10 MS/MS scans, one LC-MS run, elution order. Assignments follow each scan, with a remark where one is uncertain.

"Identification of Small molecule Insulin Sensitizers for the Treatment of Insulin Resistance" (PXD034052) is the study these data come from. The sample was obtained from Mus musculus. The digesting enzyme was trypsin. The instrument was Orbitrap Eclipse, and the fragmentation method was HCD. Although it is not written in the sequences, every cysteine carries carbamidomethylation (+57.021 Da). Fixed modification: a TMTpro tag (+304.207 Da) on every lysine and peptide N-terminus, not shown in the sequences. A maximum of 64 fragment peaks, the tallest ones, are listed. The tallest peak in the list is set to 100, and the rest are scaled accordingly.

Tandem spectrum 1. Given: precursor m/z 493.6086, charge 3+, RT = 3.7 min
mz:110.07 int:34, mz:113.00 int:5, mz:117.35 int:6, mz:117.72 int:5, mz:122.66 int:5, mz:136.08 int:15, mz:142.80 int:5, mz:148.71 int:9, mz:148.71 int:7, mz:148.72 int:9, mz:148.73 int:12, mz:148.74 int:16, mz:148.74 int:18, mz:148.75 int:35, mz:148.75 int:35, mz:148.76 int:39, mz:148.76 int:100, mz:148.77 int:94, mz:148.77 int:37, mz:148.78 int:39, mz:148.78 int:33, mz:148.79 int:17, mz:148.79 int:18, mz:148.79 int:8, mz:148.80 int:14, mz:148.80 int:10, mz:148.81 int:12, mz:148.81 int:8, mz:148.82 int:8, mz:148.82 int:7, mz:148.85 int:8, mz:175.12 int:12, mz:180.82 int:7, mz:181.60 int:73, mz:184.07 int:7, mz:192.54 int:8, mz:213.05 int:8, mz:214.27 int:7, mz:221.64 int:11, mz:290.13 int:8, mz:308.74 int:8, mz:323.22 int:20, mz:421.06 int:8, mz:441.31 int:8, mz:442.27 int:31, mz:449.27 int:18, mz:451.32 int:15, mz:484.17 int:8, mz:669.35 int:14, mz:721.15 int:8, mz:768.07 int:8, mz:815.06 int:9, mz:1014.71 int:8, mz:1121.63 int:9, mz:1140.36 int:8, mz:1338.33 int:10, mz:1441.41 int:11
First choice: no peptide assigned

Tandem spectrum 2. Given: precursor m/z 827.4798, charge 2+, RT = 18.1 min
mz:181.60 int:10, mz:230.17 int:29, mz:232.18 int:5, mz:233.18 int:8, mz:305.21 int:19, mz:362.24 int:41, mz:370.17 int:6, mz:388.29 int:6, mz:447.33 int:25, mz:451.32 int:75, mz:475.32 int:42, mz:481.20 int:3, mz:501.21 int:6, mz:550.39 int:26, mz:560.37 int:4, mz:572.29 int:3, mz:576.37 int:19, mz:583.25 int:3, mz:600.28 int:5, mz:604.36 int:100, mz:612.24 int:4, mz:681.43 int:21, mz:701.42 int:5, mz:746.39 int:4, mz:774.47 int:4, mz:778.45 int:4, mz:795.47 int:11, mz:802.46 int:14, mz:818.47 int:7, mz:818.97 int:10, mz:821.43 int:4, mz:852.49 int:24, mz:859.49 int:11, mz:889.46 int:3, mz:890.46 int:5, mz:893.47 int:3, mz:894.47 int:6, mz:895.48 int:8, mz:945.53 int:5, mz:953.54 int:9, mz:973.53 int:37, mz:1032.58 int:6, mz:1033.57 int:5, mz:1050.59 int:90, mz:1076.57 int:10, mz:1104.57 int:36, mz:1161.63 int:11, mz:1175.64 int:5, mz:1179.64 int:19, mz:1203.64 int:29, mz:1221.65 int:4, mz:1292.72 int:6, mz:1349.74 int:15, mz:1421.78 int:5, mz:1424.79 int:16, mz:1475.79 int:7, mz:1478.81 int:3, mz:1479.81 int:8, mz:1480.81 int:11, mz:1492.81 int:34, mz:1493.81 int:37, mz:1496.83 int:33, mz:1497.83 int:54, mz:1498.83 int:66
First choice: GIEPTGNMVK
Certainty: 99%
Calculated mass: 1652.9417 Da
Fragment assignments:
mz,ion
604.36,b3
1050.59,y7
451.32,y1
475.32,b2
362.24,b1
973.53,b7
1104.57,b8
1203.64,b9
550.39,y2
447.33,a2
852.49,y5
681.43,y3
1179.64,y8
305.21,cleaved tag
576.37,a3
802.46,b5
859.49,b6
1161.63,y8-H2O
795.47,y4
1076.57,a8
818.97,precursor-NH3^2
953.54,y6
818.47,precursor-H2O^2
1292.72,y9
501.21,PTGNM internal
1032.58,y7-H2O
370.17,PTGN internal
945.53,a7
1175.64,a9
701.42,b4
600.28,PTGNMV internal
1033.57,y7-NH3
778.45,y4-NH3
774.47,a5

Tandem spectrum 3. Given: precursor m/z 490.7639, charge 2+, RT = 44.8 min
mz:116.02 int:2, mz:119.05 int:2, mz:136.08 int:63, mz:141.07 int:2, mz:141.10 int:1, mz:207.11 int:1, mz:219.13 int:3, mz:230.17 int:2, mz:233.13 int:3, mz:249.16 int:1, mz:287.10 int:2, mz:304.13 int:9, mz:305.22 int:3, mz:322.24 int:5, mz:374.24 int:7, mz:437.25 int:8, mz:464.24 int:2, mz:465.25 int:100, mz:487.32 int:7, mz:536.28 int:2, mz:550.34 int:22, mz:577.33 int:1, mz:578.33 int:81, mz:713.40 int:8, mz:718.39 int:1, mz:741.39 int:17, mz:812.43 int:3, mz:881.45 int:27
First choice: no confident match

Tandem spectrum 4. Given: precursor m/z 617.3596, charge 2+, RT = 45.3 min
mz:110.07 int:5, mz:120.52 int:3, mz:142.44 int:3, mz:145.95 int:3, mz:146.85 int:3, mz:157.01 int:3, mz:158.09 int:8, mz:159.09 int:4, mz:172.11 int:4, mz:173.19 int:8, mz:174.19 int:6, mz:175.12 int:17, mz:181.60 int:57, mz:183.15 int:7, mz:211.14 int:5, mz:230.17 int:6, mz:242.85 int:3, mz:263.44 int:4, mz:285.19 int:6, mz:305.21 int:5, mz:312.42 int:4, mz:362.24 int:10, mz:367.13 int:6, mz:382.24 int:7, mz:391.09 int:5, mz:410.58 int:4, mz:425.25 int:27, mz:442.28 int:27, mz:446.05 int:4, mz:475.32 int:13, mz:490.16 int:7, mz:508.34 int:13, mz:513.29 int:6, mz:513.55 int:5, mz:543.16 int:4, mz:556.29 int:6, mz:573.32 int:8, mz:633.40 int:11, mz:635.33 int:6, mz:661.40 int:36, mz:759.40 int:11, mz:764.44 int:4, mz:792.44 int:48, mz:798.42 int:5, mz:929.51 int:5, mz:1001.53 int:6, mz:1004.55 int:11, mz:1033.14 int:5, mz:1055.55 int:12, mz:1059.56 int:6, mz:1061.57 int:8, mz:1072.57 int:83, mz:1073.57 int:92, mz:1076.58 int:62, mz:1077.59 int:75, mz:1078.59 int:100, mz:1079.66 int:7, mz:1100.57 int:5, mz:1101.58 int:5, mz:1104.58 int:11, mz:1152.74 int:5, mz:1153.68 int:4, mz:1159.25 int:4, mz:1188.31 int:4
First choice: GLWMPLGR
Certainty: 70%
Fragment assignments:
mz,ion
792.44,b4
661.40,b3
442.28,y4
425.25,y4-NH3
175.12,y1
475.32,b2
759.40,y6
633.40,a3
362.24,b1
573.32,y5
158.09,y1-NH3
556.29,y5-NH3
305.21,cleaved tag
159.09,Imm-W

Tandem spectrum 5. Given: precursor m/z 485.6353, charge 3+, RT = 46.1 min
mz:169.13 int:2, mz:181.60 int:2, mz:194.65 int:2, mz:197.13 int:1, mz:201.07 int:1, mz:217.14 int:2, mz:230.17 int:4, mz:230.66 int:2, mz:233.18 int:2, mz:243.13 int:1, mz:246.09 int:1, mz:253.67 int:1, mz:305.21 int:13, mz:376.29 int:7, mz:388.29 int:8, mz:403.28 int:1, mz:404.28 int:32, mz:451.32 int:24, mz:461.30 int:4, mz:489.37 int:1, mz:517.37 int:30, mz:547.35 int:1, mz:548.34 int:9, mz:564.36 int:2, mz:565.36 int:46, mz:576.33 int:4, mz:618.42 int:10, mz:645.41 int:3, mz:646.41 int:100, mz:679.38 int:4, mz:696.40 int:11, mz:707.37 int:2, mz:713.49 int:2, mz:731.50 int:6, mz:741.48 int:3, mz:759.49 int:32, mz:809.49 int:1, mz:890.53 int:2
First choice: VLELMNK
Certainty: 95%
Calculated mass: 1453.8824 Da
Fragment assignments:
mz,ion
646.41,b3
565.36,y2
404.28,b1
759.49,b4
517.37,b2
451.32,y1
305.21,cleaved tag
696.40,y3
618.42,a3
548.34,y2-NH3
376.29,a1
731.50,a4
679.38,y3-NH3
741.48,b4-H2O
890.53,b5
489.37,a2
243.13,LE internal
547.35,y2-H2O
809.49,y4
246.09,MN internal

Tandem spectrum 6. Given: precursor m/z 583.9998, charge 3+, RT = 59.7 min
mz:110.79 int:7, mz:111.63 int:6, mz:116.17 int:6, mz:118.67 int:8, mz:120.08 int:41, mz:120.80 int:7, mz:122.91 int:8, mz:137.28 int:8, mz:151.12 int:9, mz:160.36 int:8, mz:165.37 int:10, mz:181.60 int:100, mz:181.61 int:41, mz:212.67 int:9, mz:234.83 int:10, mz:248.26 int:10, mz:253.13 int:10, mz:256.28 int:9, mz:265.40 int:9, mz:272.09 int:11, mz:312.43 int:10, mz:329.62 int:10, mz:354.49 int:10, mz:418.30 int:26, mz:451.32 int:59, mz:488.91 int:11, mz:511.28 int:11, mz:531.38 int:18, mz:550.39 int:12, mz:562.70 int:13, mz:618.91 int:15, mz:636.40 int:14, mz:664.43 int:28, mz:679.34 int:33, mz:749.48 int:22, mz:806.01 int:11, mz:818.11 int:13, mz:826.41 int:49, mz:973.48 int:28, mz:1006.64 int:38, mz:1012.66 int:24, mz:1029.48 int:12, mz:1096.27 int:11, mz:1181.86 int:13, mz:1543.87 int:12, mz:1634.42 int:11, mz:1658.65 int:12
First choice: unassigned

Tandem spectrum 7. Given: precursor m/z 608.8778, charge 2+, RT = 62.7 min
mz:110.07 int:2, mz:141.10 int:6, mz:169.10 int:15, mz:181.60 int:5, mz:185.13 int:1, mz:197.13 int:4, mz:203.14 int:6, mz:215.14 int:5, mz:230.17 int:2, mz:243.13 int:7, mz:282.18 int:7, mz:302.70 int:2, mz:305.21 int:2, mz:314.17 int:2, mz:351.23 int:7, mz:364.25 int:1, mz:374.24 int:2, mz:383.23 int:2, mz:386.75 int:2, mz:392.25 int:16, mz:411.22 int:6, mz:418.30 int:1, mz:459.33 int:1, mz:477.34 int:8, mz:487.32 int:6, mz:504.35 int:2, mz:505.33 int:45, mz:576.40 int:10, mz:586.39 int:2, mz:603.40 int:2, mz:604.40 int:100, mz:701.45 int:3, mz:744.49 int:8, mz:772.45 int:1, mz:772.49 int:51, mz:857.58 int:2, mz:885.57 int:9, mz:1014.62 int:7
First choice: none found

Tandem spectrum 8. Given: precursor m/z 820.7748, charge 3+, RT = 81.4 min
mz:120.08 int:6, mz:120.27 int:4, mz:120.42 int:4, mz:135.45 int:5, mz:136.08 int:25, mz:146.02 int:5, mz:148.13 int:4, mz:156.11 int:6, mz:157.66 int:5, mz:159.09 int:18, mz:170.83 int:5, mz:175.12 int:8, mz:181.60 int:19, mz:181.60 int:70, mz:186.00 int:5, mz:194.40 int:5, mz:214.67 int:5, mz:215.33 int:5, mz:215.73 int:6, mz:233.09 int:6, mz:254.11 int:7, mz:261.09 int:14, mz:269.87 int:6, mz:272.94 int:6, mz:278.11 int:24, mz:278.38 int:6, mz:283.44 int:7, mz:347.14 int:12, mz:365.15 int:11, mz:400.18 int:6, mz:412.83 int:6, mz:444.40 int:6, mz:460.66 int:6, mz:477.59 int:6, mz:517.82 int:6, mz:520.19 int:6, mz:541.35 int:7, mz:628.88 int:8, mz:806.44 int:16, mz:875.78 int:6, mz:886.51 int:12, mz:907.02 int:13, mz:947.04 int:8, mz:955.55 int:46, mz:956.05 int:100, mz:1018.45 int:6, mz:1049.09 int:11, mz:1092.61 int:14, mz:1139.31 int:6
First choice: unidentified

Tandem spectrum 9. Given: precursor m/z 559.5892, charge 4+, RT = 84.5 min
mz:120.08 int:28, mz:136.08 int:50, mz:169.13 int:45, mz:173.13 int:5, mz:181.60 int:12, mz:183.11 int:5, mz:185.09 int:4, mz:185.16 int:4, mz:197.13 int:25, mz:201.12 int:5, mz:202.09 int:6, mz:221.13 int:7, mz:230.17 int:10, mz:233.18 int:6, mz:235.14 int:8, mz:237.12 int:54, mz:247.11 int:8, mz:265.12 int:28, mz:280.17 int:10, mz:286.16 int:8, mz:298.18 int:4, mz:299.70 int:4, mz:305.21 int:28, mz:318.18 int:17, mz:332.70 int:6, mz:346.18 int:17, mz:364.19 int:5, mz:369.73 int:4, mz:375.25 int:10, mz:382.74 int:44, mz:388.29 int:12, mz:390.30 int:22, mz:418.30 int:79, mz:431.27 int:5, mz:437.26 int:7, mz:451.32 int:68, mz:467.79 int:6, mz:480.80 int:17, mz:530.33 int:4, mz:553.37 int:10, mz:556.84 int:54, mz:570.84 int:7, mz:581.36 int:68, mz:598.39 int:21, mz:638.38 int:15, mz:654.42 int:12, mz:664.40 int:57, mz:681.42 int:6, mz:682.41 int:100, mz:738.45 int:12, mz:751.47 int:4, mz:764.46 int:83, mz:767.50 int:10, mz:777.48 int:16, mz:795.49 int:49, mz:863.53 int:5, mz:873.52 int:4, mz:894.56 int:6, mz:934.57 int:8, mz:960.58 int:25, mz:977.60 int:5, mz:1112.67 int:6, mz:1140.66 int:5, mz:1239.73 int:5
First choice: not identified

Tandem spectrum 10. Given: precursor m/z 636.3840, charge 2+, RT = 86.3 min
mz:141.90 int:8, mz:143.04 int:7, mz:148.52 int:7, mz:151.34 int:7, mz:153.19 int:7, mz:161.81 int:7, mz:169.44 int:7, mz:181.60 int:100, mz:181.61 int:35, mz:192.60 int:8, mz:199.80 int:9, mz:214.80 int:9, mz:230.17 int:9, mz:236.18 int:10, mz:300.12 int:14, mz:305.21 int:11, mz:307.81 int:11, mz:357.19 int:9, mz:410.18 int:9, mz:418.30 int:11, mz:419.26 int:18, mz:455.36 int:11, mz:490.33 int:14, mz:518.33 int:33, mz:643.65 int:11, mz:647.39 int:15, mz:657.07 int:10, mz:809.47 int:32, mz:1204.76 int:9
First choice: unknown